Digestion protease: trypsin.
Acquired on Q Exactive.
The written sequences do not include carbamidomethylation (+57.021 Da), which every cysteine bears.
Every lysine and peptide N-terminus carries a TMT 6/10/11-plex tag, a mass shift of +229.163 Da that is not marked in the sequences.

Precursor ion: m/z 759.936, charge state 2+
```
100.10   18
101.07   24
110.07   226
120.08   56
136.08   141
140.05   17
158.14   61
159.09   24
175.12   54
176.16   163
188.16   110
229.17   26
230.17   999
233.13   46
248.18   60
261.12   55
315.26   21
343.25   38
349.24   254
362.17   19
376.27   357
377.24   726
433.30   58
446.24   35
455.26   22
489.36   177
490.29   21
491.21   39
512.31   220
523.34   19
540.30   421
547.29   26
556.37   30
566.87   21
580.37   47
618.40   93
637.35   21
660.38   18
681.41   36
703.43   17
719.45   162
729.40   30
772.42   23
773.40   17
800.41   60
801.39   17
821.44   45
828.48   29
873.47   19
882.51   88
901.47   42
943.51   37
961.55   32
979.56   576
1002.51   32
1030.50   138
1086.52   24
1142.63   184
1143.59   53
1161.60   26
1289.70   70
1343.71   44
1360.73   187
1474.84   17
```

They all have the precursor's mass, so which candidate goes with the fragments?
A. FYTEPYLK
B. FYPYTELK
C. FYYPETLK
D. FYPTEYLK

The answer is B.

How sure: 99%
Assignments:
  376.27 y1 +K
  489.36 y2 +L
  618.40 y3 +E
  719.45 y4 +T
  882.51 y5 +Y
  979.56 y6 +P
  490.29 y6++
  1142.63 y7 +Y
  377.24 b1 +F
  540.30 b2 +Y
  637.35 b3 +P
  800.41 b4 +Y
  901.47 b5 +T
  1030.50 b6 +E
  1143.59 b7 +L
  961.55 y6-H2O
  349.24 a1
  512.31 a2
  772.42 a4
  873.47 a5
  1002.51 a6
  233.13 internal-YP-CO
  261.12 internal-YP
  362.17 internal-PYT
  491.21 internal-PYTE
  120.08 F immonium
  136.08 Y immonium
  230.17 intact tag